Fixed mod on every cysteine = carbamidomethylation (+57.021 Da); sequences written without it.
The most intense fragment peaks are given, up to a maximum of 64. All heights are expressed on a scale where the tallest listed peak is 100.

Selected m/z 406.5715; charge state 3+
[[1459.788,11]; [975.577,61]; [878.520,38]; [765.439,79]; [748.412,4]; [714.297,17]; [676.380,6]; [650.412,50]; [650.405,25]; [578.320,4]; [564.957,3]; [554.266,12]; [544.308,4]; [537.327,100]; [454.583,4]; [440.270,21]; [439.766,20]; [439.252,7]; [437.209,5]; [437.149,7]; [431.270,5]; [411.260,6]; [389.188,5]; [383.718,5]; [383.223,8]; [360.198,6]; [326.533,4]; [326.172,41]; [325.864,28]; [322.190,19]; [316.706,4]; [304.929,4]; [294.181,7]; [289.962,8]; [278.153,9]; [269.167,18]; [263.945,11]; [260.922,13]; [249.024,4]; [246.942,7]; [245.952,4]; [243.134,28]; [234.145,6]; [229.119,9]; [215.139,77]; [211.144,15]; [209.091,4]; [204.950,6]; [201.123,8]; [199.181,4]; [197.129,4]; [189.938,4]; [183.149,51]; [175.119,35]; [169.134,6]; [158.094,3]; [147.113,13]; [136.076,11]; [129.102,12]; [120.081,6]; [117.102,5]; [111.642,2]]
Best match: LEPLDLPHKR
Reliability: near certain, 99%
Mods: none
Elemental formula: C55H92N16O15
Calculated monoisotopic mass: 1216.6928 Da
Error: -0.1 ppm
Cleavages seen: 7 of 9
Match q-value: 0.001
From protein: Sentrin-specific protease 8 (Senp8, Q9D2Z4)
Position in protein: 75-84
Measured neutral mass: 1216.693 Da
Termini: one end was not made by the enzyme
Stretches of unproven order: L1-E2, H8-K9
Ions assigned: 175.119 [y1 +R], 440.270 [y3 +HK], 537.327 [y4 +P], 269.167 [y4++], 650.412 [y5 +L], 765.439 [y6 +D], 383.223 [y6++], 878.520 [y7 +L], 439.766 [y7++], 975.577 [y8 +P], 325.864 [y8+++], 243.134 [b2 +LE], 158.094 [y1-NH3], 748.412 [y6-NH3], 215.139 [a2], 183.149 [PL-CO internal], 201.123 [LD-CO internal], 211.144 [PL internal], 229.119 [LD internal], 326.172 [PLD internal]

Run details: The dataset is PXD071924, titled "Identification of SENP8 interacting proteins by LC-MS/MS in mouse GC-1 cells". The sample is from Mus musculus. Sample details: strain: GC-1 spermatogonial cell line; material: cell lysate; genotype: Flag-SENP8 overexpression; extract: anti-Flag immunoprecipitation, in-gel digest. Digestion was done with trypsin. Mass spectrometer used: Orbitrap Fusion Lumos. The peak lists were processed by MaxQuant, which moves fragments of known charge to their 1+ m/z.